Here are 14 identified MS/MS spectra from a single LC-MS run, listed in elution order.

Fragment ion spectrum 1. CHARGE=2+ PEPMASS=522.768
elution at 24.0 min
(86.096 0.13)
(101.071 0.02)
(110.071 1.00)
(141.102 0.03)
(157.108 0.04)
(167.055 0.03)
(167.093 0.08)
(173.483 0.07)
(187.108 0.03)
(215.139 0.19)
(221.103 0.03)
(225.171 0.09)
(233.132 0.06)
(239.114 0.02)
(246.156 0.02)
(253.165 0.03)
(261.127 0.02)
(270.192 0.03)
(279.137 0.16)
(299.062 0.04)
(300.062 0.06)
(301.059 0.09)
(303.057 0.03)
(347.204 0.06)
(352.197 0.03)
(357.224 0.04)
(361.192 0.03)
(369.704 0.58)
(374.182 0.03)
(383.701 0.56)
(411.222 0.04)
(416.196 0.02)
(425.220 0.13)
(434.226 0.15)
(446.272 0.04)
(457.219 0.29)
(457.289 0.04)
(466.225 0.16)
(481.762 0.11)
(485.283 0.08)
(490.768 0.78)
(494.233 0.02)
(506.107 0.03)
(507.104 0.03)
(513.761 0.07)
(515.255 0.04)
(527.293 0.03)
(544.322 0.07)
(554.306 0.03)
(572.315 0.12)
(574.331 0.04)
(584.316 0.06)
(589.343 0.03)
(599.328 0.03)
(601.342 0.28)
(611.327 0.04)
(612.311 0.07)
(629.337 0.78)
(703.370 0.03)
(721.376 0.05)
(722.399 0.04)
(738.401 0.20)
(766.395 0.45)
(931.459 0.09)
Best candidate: RLSQSGHM[+15.9949]L
Est. probability: 0.99
Monoisotopic mass: 1043.5182 Da
Fragment ions: 86.10 imm L/I; 101.07 imm Q; 110.07 imm H; 215.14 y2-64; 253.17 b2-17; 261.13 y2-18; 270.19 b2; 279.14 y2; 352.20 y3-64; 357.22 b3; 383.70 b7^2; 416.20 y3; 457.22 b8^2; 457.29 a4; 485.28 b4; 490.77 parent-64^2; 513.76 parent-18^2; 544.32 a5; 554.31 b5-18; 572.32 b5; 601.34 a6; 611.33 b6-18; 612.31 b6-17; 629.34 b6; 738.40 a7; 766.40 b7

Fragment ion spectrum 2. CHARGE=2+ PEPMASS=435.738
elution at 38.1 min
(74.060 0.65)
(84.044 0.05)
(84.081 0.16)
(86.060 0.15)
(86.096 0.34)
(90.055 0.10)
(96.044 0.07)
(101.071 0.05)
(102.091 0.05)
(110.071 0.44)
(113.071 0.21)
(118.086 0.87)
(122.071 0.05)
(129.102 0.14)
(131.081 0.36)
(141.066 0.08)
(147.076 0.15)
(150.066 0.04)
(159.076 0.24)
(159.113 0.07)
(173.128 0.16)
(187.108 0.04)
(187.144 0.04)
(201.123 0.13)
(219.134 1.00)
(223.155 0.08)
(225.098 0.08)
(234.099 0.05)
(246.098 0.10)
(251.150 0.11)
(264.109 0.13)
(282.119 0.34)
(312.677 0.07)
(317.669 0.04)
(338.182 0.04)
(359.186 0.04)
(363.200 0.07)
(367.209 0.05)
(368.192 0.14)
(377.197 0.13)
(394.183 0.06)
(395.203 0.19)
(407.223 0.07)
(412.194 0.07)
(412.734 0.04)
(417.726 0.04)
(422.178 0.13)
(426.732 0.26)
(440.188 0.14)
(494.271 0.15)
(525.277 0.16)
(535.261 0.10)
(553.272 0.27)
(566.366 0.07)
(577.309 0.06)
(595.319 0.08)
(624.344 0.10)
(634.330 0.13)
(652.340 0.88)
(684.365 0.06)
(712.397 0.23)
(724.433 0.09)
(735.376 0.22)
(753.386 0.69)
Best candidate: GTGSHLVTV
Est. probability: 0.99
Monoisotopic mass: 869.4607 Da
Fragment ions: 74.06 imm T; 86.10 imm L/I; 110.07 imm H; 118.09 y1; 131.08 a2; 141.07 b2-18; 159.08 b2; 201.12 y2-18; 219.13 y2; 223.16 internal-HL-28; 225.10 internal-SH; 251.15 internal-HL; 264.11 internal-GSH-18; 282.12 internal-GSH; 317.67 b7-18^2; 338.18 internal-SHL; 368.19 b8-18^2; 377.20 b8^2; 395.20 internal-GSHL; 407.22 y8^2; 412.19 a5; 422.18 b5-18; 426.73 parent-18^2; 440.19 b5; 525.28 a6; 535.26 b6-18; 553.27 b6; 624.34 a7; 634.33 b7-18; 652.34 b7; 712.40 y7; 735.38 b8-18; 753.39 b8

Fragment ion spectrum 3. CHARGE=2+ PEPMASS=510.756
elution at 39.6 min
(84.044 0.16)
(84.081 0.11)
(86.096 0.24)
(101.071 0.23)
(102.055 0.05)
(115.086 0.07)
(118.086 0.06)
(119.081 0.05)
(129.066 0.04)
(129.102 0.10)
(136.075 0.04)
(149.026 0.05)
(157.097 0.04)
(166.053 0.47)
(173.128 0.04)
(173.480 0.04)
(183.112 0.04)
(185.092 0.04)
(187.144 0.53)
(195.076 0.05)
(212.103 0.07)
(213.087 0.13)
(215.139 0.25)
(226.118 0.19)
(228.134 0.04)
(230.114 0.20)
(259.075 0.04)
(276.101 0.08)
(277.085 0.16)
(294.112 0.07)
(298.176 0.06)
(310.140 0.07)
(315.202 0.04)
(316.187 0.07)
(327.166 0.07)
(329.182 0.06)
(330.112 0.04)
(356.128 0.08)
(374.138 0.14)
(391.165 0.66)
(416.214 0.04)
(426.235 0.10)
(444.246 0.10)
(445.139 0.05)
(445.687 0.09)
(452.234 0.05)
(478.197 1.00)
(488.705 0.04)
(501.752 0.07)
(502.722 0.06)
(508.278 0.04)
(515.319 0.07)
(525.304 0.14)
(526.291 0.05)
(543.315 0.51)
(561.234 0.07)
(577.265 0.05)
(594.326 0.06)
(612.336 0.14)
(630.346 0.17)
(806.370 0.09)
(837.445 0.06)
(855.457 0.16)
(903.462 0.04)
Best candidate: TLTQVSPQM[+15.9949]
Est. probability: 0.99
Monoisotopic mass: 1019.4957 Da
Source protein: CREB-binding protein (CREBBP, Q92793)
Species: Homo sapiens
Fragment ions: 84.04 imm Q-17; 86.10 imm L/I; 101.07 imm Q; 102.06 y1-64; 157.10 internal-SP-28; 166.05 y1; 185.09 internal-SP; 187.14 a2; 215.14 b2; 226.12 internal-PQ; 228.13 internal-QV; 230.11 y2-64; 276.10 y2-18; 277.09 y2-17; 294.11 y2; 298.18 b3-18; 316.19 b3; 327.17 y3-64; 329.18 internal-TQV; 374.14 y3-17; 391.17 y3; 416.21 internal-TQVS; 426.24 b4-18; 444.25 b4; 478.20 y4; 501.75 parent-18^2; 515.32 a5; 525.30 b5-18; 526.29 b5-17; 543.32 b5; 577.27 y5; 612.34 b6-18; 630.35 b6; 806.37 y7; 837.45 b8-18; 855.46 b8

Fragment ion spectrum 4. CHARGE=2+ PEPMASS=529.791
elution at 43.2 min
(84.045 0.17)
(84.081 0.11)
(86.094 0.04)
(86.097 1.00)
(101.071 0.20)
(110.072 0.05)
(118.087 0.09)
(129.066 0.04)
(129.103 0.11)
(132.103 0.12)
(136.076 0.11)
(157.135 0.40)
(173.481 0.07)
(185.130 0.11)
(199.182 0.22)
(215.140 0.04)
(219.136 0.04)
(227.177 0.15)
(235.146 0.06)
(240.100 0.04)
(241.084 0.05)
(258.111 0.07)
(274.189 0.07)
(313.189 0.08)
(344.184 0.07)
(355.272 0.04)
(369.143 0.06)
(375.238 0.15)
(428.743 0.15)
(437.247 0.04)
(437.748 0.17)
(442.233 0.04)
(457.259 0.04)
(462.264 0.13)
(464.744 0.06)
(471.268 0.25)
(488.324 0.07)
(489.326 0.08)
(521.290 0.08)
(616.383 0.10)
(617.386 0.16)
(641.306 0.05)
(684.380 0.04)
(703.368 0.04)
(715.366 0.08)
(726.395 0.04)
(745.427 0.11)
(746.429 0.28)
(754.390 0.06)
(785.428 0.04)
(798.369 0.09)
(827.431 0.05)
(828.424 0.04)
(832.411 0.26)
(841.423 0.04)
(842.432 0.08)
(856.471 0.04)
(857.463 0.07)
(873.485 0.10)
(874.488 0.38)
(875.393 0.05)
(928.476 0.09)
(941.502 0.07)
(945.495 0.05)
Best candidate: ILEDKENVV
Est. probability: 0.98
Monoisotopic mass: 1057.5655 Da
Source protein: Mitotic checkpoint serine/threonine-protein kinase BUB1 (BUB1, O43683)
Species: Homo sapiens
Fragment ions: 84.05 imm E-18; 84.08 imm K-17; 86.10 imm L/I; 118.09 y1; 199.18 a2; 227.18 b2; 442.23 y4-18; 703.37 y6; 832.41 y7; 842.43 b7; 928.48 y8-17; 941.50 b8; 945.50 y8
Probably mixed in: AIQEQITRV/2 at m/z 529.30, with 185.13 b2; 274.19 y2; 313.19 b3; 375.24 y3; 488.32 y4; 616.38 y5; 745.43 y6; 873.49 y7

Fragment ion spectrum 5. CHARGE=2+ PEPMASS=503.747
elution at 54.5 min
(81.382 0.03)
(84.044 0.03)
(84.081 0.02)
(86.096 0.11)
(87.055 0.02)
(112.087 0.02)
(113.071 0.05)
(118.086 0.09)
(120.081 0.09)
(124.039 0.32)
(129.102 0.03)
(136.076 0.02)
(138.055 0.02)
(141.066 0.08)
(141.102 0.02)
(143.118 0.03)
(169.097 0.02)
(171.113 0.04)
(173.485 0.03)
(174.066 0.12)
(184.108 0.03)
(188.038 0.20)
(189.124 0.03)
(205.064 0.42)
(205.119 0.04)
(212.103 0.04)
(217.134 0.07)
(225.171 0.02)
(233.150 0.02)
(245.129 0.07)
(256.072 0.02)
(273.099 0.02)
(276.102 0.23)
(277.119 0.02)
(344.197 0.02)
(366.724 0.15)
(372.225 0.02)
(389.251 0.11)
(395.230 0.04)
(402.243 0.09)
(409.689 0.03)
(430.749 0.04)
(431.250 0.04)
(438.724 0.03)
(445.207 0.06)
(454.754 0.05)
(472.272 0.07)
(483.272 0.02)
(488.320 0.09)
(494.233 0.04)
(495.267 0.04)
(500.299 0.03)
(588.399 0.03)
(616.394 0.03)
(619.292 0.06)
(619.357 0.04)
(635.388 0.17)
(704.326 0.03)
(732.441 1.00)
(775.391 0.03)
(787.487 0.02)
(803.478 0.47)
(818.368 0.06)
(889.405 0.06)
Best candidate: VAFEEQNAV
Est. probability: 0.90
Monoisotopic mass: 1005.4767 Da
Source protein: SWI/SNF-related matrix-associated actin-dependent regulator of chromatin subfamily E member 1-related (HMG20B, Q9P0W2)
Species: Homo sapiens
Fragment ions: 84.04 imm E-18; 87.06 imm N; 118.09 y1; 120.08 imm F; 143.12 a2; 171.11 b2; 189.12 y2; 704.33 b6; 818.37 b7; 889.41 b8
Probably mixed in: GM[+15.9949]APFVRTL/2 at m/z 504.27, with 205.06 b2; 233.15 y2; 276.10 b3; 389.25 y3; 488.32 y4; 619.29 b6; 635.39 y5; 732.44 y6; 775.39 b7; 803.48 y7

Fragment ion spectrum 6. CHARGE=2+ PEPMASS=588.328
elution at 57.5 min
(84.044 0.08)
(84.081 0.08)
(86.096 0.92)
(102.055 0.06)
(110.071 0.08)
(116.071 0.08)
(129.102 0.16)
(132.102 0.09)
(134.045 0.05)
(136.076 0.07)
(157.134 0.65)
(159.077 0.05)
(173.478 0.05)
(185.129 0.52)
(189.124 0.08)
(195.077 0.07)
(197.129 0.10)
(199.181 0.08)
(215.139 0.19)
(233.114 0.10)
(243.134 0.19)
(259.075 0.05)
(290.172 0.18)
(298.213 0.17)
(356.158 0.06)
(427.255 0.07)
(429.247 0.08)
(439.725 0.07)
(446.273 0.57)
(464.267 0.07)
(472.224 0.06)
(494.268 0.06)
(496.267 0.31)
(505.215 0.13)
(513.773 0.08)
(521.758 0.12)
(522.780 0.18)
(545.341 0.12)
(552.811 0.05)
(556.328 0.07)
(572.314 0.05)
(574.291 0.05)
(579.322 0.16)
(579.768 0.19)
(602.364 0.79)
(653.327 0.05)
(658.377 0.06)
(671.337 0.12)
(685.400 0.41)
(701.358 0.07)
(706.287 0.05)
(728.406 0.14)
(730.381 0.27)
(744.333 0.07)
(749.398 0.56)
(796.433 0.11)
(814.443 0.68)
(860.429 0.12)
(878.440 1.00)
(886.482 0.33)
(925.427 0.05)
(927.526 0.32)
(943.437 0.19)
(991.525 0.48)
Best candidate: ALIEM[+15.9949]GVRTGL
Est. probability: 0.99
Monoisotopic mass: 1174.6380 Da
Source protein: Probable E3 ubiquitin-protein ligase HERC1 (HERC1, Q15751)
Species: Homo sapiens
Fragment ions: 84.04 imm E-18; 86.10 imm L/I; 102.06 imm E; 132.10 y1; 157.13 a2; 159.08 internal-TG; 185.13 b2; 189.12 y2; 215.14 internal-IE-28; 243.13 internal-IE; 290.17 y3; 298.21 b3; 427.26 b4; 429.25 y4-17; 439.73 y8^2; 446.27 y4; 464.27 y9-64^2; 494.27 b9^2; 496.27 y9^2; 513.77 b10-18^2; 522.78 b10^2; 545.34 y5; 552.81 y10^2; 556.33 parent-64^2; 574.29 b5; 579.32 parent-18^2; 602.36 y6; 685.40 y7-64; 730.38 b7; 749.40 y7; 814.44 y8-64; 860.43 y8-18; 878.44 y8; 886.48 b8; 927.53 y9-64; 991.53 y9

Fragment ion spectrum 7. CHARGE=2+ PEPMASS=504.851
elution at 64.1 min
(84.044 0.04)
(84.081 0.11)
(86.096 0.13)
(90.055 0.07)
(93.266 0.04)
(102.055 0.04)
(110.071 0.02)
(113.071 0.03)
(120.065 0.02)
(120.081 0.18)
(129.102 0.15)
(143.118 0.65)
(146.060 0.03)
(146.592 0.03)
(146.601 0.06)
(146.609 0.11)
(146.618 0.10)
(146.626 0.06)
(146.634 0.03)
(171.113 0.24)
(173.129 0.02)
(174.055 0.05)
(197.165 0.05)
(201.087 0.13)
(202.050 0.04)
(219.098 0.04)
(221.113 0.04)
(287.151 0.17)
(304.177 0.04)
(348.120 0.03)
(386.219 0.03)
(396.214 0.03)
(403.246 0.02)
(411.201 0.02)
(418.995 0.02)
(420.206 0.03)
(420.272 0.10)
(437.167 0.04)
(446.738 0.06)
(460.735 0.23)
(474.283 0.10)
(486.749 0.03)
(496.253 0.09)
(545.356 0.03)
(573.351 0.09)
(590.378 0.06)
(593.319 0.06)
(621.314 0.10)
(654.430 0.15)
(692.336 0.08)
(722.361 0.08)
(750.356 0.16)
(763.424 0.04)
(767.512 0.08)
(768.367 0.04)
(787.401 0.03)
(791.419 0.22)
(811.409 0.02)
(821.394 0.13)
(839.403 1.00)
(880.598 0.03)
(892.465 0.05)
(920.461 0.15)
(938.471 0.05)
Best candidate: KILPGVRII
Est. probability: 0.90
Monoisotopic mass: 1007.6855 Da
Source protein: Disco-interacting protein 2 homolog C (DIP2C, Q9Y2E4)
Species: Homo sapiens
Fragment ions: 84.08 imm K-17; 86.10 imm L/I; 654.43 y6; 767.51 y7; 880.60 y8

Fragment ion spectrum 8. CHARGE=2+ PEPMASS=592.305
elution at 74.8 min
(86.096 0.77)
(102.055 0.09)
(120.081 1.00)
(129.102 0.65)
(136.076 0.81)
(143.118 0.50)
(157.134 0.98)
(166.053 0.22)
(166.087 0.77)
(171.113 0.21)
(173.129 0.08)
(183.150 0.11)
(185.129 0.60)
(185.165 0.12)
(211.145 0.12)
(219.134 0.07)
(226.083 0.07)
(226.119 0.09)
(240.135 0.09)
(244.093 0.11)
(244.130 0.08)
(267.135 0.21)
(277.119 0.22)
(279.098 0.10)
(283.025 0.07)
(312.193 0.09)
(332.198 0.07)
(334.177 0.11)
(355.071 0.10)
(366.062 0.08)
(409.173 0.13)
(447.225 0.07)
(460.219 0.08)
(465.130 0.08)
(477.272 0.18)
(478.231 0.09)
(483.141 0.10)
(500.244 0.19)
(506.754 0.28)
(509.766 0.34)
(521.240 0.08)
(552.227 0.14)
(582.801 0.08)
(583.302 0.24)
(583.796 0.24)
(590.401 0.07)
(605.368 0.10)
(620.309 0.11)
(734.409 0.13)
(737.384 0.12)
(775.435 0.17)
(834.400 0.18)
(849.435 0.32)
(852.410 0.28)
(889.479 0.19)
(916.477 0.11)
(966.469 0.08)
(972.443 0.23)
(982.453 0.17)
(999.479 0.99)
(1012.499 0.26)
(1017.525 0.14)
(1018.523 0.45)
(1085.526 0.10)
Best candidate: ALFDKSINEF
Est. probability: 0.99
Monoisotopic mass: 1182.5921 Da
Source protein: Kinetochore protein Spc25 (SPC25, Q9HBM1)
Species: Homo sapiens
Fragment ions: 86.10 imm L/I; 102.06 imm E; 120.08 imm F; 157.13 a2; 166.09 y1; 185.13 b2; 226.08 internal-NE-18; 244.09 internal-NE; 244.13 internal-DK; 277.12 y2-18; 332.20 b3; 409.17 y3; 447.23 b4; 478.23 internal-FDKS; 500.24 y8^2; 509.77 b9^2; 583.30 parent-18^2; 583.80 parent-17^2; 737.38 y6; 775.44 b7; 834.40 y7-18; 852.41 y7; 889.48 b8; 982.45 y8-17; 999.48 y8; 1018.52 b9
Probably mixed in: GLYDEKPLTF/2 at m/z 591.81, with 171.11 b2; 267.14 y2; 334.18 b3; 477.27 y4; 605.37 y5; 734.41 y6; 849.44 y7; 916.48 b8; 1012.50 y8; 1017.53 b9

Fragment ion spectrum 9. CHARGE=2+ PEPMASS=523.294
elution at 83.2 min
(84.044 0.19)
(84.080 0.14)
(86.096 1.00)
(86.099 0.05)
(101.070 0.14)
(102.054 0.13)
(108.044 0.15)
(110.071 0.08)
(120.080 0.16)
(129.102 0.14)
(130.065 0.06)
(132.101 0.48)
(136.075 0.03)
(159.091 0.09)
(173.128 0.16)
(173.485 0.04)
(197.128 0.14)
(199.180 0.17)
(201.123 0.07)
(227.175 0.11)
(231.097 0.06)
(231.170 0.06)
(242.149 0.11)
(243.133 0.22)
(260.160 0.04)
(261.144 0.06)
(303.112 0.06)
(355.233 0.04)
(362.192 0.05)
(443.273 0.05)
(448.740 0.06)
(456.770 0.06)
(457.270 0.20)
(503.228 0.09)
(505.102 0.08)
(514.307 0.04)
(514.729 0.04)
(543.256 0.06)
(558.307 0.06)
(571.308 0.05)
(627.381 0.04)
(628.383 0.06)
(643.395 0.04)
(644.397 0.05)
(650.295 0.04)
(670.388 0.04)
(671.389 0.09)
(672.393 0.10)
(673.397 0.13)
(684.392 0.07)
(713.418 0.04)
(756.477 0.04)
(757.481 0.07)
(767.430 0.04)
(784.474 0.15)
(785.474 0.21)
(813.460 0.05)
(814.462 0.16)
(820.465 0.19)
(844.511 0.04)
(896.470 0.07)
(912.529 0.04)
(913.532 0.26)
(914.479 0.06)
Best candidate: LLQSELTEL
Est. probability: 0.85
Monoisotopic mass: 1044.5703 Da
Fragment ions: 84.04 imm E-18; 86.10 imm L/I; 101.07 imm Q; 102.05 imm E; 132.10 y1; 199.18 a2; 227.18 b2; 243.13 y2-18; 261.14 y2; 355.23 b3; 362.19 y3; 571.31 b5; 684.39 b6; 767.43 b7-18; 896.47 b8-18; 914.48 b8

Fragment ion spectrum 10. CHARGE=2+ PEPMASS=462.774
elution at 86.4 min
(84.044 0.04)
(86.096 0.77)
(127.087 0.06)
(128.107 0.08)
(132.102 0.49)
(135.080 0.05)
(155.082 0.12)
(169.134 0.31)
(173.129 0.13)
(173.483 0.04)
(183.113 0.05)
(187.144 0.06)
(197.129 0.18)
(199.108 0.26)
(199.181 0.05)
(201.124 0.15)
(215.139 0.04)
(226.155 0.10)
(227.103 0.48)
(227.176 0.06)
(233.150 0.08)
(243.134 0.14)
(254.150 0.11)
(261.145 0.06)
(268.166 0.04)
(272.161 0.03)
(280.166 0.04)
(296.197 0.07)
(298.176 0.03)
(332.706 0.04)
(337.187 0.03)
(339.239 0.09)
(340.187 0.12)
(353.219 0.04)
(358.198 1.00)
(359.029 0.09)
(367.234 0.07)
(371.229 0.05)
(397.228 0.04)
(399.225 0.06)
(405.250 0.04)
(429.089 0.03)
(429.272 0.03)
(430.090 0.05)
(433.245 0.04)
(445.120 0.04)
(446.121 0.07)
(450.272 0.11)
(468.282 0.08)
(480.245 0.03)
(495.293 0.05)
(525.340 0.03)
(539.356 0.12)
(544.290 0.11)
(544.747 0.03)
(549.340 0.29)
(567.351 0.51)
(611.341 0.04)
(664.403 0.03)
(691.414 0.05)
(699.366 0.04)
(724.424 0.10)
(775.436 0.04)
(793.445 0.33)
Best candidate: VTLGPVPEI
Est. probability: 0.99
Monoisotopic mass: 923.5328 Da
Source protein: Probable rRNA-processing protein EBP2 (EBNA1BP2, Q99848)
Species: Homo sapiens
Fragment ions: 84.04 imm E-18; 86.10 imm L/I; 127.09 internal-GP-28; 132.10 y1; 155.08 internal-GP; 169.13 internal-PV-28; 173.13 a2; 183.11 b2-18; 187.14 internal-TL-28; 197.13 internal-PV; 199.11 internal-PE-28; 201.12 b2; 215.14 internal-TL; 227.10 internal-PE; 243.13 y2-18; 254.15 internal-GPV; 261.15 y2; 268.17 internal-LGP; 272.16 internal-TLG; 296.20 b3-18; 340.19 y3-18; 353.22 b4-18; 358.20 y3; 367.23 internal-LGPV; 371.23 b4; 450.27 b5-18; 468.28 b5; 539.36 a6; 549.34 b6-18; 567.35 b6; 611.34 y6; 664.40 b7; 724.42 y7; 775.44 b8-18; 793.45 b8

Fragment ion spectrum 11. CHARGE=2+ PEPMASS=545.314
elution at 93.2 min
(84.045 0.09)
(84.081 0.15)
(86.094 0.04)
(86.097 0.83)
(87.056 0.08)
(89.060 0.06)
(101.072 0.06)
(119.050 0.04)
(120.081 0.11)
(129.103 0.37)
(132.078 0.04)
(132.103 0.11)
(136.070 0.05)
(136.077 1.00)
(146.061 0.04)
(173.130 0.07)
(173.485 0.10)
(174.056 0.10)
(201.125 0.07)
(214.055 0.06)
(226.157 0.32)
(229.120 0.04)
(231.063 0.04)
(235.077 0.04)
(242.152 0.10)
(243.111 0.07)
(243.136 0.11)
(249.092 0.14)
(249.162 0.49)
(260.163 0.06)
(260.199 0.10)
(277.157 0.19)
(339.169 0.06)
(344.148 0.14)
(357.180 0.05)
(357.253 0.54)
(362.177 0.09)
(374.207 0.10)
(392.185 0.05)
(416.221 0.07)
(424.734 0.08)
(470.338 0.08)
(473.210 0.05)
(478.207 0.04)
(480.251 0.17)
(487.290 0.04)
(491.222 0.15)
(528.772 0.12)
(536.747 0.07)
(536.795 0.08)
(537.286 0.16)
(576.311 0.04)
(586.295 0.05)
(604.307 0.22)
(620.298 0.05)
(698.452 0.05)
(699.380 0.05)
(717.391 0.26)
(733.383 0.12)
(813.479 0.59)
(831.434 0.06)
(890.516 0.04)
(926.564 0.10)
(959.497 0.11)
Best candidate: YLDDLLPKL
Est. probability: 0.99
Monoisotopic mass: 1088.6118 Da
Source protein: Ubiquitin-protein ligase E3B (UBE3B, Q7Z3V4)
Species: Homo sapiens
Fragment ions: 84.08 imm K-17; 86.10 imm L/I; 132.10 y1; 136.08 imm Y; 201.13 internal-LD-28; 226.16 internal-PK; 229.12 internal-LD; 231.06 internal-DD; 249.16 a2; 260.20 y2; 277.16 b2; 344.15 internal-LDD; 357.25 y3; 392.19 b3; 470.34 y4; 620.30 b5; 698.45 y6; 733.38 b6; 813.48 y7; 926.56 y8
Probably mixed in: TM[+15.9949]LELINQL/2 at m/z 545.80, with 249.09 b2; 260.16 y2; 362.18 b3; 374.21 y3; 487.29 y4; 491.22 b4; 604.31 b5; 717.39 b6; 831.43 b7; 959.50 b8

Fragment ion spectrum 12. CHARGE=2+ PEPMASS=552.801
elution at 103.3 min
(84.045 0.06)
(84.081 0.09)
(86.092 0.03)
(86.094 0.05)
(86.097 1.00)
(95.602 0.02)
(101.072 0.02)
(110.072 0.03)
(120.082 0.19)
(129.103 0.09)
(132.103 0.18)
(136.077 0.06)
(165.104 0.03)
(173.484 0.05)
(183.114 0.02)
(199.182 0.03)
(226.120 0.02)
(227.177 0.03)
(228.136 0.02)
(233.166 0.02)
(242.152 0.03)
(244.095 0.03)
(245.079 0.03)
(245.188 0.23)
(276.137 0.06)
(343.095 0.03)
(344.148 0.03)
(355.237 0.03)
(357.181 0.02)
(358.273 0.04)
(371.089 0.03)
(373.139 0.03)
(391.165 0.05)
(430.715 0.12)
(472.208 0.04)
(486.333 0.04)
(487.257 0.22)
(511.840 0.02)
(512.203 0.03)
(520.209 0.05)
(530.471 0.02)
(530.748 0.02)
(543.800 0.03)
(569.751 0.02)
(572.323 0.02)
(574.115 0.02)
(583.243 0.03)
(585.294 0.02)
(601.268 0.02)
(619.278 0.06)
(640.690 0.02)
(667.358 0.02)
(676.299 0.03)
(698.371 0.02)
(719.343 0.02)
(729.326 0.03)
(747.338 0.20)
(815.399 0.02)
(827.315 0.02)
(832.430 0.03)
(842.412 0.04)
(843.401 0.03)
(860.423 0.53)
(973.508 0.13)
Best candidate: FQDEVGALLL
Est. probability: 0.99
Monoisotopic mass: 1103.5863 Da
Source protein: Fanconi anemia group J protein (BRIP1, Q9BX63)
Species: Homo sapiens
Fragment ions: 84.05 imm E-18; 86.10 imm L/I; 101.07 imm Q; 120.08 imm F; 132.10 y1; 227.18 y2-18; 228.14 internal-VGA; 242.15 internal-GAL; 244.10 internal-QD; 245.08 internal-DE; 245.19 y2; 276.14 b2; 344.15 internal-DEV; 355.24 internal-GALL; 357.18 internal-EVGA; 358.27 y3; 373.14 internal-QDE; 391.17 b3; 472.21 internal-QDEV; 486.33 y5; 520.21 b4; 543.80 parent-18^2; 601.27 b5-18; 619.28 b5; 676.30 b6; 719.34 a7; 729.33 b7-18; 747.34 b7; 832.43 a8; 842.41 b8-18; 843.40 b8-17; 860.42 b8; 973.51 b9

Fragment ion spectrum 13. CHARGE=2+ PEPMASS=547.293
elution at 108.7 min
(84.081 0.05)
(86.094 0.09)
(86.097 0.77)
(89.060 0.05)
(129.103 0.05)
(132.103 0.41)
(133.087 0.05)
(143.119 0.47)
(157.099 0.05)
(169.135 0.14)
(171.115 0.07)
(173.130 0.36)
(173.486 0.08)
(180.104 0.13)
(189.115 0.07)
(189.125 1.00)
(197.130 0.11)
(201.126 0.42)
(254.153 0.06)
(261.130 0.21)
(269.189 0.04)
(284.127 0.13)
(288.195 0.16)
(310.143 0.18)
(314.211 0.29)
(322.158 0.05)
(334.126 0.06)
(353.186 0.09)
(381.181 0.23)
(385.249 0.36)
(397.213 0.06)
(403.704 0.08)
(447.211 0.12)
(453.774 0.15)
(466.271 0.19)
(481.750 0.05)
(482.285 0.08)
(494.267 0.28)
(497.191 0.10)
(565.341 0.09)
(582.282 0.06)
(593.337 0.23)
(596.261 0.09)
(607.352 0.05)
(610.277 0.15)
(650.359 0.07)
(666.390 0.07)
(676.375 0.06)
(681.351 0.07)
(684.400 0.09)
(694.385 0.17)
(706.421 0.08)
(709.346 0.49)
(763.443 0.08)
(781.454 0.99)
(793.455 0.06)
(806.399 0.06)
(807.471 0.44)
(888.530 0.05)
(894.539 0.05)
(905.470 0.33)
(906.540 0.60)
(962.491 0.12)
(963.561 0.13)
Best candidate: IM[+15.9949]WYVPVGI
Est. probability: 0.99
Monoisotopic mass: 1092.5678 Da
Source protein: Neutral amino acid transporter A (SLC1A4, P43007)
Species: Homo sapiens
Fragment ions: 86.10 imm L/I; 132.10 y1; 171.12 y2-18; 189.13 y2; 197.13 b2-64; 254.15 internal-PVG; 261.13 b2; 288.20 y3; 385.25 y4; 447.21 b3; 497.19 internal-M[+15.9949]WY; 582.28 a4; 596.26 internal-M[+15.9949]WYV; 610.28 b4; 681.35 a5; 709.35 b5; 806.40 b6; 905.47 b7; 962.49 b8
Probably mixed in: SLLPPDALVGL/2 at m/z 547.83, with 201.13 b2; 314.21 b3; 684.40 y7; 694.39 b7; 781.45 y8; 807.47 b8; 894.54 y9; 906.54 b9; 963.56 b10

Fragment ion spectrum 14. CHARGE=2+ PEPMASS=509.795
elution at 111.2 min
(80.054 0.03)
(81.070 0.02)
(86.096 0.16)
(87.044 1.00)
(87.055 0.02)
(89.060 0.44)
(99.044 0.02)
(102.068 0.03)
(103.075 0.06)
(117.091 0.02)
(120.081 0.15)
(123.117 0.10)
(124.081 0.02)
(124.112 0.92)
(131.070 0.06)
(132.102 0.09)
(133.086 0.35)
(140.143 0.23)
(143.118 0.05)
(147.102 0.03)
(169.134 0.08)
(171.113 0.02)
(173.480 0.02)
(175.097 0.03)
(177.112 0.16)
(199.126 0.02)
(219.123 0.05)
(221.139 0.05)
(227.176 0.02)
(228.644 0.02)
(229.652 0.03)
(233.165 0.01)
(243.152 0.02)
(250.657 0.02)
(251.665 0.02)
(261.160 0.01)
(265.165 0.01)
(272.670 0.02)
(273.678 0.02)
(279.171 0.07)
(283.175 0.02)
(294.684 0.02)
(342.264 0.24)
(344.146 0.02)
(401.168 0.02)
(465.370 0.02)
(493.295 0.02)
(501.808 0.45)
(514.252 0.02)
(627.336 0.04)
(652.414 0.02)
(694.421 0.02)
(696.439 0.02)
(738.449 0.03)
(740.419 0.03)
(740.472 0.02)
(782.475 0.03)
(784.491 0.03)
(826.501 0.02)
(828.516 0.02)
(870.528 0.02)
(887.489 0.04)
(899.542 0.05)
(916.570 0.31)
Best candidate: GLDDLLLFL
Est. probability: 0.90
Monoisotopic mass: 1017.5746 Da
Source protein: Protein timeless homolog (TIMELESS, Q9UNS1)
Species: Homo sapiens
Fragment ions: 86.10 imm L/I; 120.08 imm F; 132.10 y1; 143.12 a2; 171.11 b2; 261.16 y2-18; 279.17 y2; 401.17 b4; 514.25 b5; 627.34 b6; 740.42 b7; 887.49 b8

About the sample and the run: The origin of the sample is Homo sapiens. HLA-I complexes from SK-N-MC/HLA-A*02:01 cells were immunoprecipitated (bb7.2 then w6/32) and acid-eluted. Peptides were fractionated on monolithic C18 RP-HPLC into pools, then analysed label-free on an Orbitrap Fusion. Conditions of this sample: run type: fraction series; strain: SK-N-MC expressing HLA-A*02:01; material: cells; health: Ewing sarcoma; treatment: interferon gamma; dose: 100 IU/mL; time: 24 h; extract: HLA class I peptides (bb7.2 immunoprecipitation); fraction: 4. These peptides were analyzed without prior protease digestion. Precursors were fragmented using HCD; instrument: Orbitrap Fusion.